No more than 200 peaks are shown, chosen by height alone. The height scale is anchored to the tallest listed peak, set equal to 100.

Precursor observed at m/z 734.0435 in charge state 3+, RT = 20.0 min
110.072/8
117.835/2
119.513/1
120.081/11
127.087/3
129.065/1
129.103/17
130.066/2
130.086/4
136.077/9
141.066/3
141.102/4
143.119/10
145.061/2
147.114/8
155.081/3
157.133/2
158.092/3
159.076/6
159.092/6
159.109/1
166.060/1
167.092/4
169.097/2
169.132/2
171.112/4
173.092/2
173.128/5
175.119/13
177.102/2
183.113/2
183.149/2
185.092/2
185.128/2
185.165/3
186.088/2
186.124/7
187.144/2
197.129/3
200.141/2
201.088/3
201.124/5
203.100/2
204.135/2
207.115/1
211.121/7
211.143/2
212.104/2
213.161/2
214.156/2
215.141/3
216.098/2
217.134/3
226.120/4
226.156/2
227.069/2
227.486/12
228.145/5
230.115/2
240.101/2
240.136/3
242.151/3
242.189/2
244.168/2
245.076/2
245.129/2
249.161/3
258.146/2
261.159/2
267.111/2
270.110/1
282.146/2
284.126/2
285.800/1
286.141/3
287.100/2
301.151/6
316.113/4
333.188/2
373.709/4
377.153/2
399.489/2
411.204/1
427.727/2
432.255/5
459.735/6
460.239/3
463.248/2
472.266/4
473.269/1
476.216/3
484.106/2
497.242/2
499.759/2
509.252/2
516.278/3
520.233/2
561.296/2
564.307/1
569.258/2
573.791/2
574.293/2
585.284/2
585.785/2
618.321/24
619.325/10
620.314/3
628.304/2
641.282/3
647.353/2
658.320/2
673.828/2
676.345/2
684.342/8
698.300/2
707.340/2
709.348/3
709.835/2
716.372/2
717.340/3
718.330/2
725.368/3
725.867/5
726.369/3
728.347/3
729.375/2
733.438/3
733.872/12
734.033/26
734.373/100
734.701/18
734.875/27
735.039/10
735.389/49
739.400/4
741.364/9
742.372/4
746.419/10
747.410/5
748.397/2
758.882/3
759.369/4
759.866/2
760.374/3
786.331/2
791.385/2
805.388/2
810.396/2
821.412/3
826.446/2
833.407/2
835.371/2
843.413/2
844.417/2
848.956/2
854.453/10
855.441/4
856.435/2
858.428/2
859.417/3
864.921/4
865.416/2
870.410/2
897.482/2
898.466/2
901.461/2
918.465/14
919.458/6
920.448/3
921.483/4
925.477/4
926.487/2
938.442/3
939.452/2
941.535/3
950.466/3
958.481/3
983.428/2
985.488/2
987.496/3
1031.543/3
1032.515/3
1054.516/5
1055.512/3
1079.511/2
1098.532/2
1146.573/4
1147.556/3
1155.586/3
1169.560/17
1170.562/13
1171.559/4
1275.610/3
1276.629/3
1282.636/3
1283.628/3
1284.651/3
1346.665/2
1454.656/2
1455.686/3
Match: ARPFPDGLAEDID(cam)KGEVSAR
P(correct): 90%
Mods: carbamidomethylation on D13; Molecular formula: C94H150N28O33; Theoretical neutral mass: 2199.0920 Da; Bond coverage: 16 of 19; Protein match: Elongation factor 2 (EEF2, P13639); Position in protein: 606-625; Measured neutral mass: 2199.109 Da
Interpreted peaks:
mz,ion
120.081,Imm-F
141.066,int SA-H2O
143.119,int GL-CO
157.133,int LA-CO
158.092,y1-NH3
159.076,int SA
171.112,int GL
173.092,int AE-CO
175.119,y1
185.128,int LA
186.124,int KG
201.088,int AE
211.121,b2-NH3
217.134,int PF-CO
228.145,b2
240.136,int VSA-H2O
242.151,int GLA
245.076,int ED
245.129,int PF
258.146,int VSA
270.110,int PDG
286.141,int ID(cam)
301.151,y6-NH3 2+
316.113,int AED
333.188,y3
373.709,y7 2+
427.727,b8 2+
432.255,y4
459.735,y8 2+
460.239,y8 2+ M+1
463.248,b9 2+
472.266,b4
473.269,b4 M+1
516.278,y9 2+
561.296,y5
573.791,y10 2+
574.293,y10 2+ M+1
585.284,b11 2+
585.785,b11 2+ M+1
618.321,y6
619.325,y6 M+1
658.320,y18 3+
673.828,y12 2+
684.342,b6
728.347,parent-NH3 3+
729.375,y7-NH3
734.033,parent 3+
741.364,b7
742.372,b7 M+1
746.419,y7
758.882,y14 2+
854.453,b8
864.921,y16 2+
865.416,y16 2+ M+1
918.465,y8
925.477,b9
926.487,b9 M+1
938.442,y17 2+
1031.543,y9
1054.516,b10
1055.512,b10 M+1
1146.573,y10
1169.560,b11
1170.562,b11 M+1
1171.559,b11 M+2
1275.610,y11
1282.636,b12
1346.665,y12

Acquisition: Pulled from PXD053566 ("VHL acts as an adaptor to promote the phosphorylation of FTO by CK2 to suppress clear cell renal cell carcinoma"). Organism(s): Homo sapiens. The peptides result from digestion with trypsin. Spectra were recorded on Q Exactive HF using HCD fragmentation.